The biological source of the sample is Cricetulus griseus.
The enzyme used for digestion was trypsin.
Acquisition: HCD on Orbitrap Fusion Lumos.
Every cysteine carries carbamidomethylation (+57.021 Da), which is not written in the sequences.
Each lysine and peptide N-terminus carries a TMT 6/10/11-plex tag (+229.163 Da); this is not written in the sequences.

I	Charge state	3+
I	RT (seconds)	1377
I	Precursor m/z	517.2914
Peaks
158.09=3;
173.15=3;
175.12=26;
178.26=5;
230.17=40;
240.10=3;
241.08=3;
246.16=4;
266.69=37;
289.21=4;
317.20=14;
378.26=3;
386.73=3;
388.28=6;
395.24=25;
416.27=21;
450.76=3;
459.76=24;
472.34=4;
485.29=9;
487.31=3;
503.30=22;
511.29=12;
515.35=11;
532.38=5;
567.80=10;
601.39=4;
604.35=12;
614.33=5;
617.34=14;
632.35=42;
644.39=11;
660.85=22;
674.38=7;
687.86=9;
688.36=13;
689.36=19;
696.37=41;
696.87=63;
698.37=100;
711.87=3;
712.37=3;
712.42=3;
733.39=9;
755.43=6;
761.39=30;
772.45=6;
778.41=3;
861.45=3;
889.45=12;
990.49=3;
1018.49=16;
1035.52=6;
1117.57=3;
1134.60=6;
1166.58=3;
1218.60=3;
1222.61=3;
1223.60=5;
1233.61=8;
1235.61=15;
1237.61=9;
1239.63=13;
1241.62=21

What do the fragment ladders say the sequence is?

Given a precursor m/z of 517.2914 and a charge of 3+, the neutral mass equals 1548.852 Da.

From a start of water plus a proton (19.018), the y ions read from the C-terminal end:
y1 175.12: +156.10 = R
y2 532.38: +357.26 = K(+229.16)
y(n) 1134.60: +602.22 = unidentified residues
Remaining mass between the last y ion and MH+: 415.26 = a gap that fits W, or S + V, after taking off the terminal +229.16 (order open)

b series, N-terminal residue first, counted from a proton (1.007):
b1 317.20: +316.19 = S with the terminal +229.16
b2 416.27: +99.07 = V
b3 503.30: +87.03 = S
b4 632.35: +129.05 = E
b5 761.39: +129.04 = E
b6 889.45: +128.06 = Q
b7 1018.49: +129.04 = E
What is left from the last b ion to MH+ less water: 513.36 = a gap that fits K(+229.16) + R (order open)

Assigned peptide SVSEEQEKR, theoretical mass 1548.851 Da.

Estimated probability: 0.99
Annotated peaks: 175.12 is y1, 532.38 is y2, 266.69 is y2++, 395.24 is y4++, 459.76 is y5++, 1134.60 is y7, 567.80 is y7++, 617.34 is y8++, 317.20 is b1, 416.27 is b2, 503.30 is b3, 632.35 is b4, 761.39 is b5, 889.45 is b6, 1018.49 is b7, 158.09 is y1-NH3, 515.35 is y2-NH3, 644.39 is y3-NH3, 772.45 is y4-NH3, 386.73 is y4-NH3++, 450.76 is y5-H2O++, 1117.57 is y7-NH3, 485.29 is b3-H2O, 614.33 is b4-H2O, 289.21 is a1, 388.28 is a2, 604.35 is a4, 733.39 is a5, 861.45 is a6, 990.49 is a7, 511.29 is prec-H2O+++, 487.31 is internal-EK, 230.17 is whole tag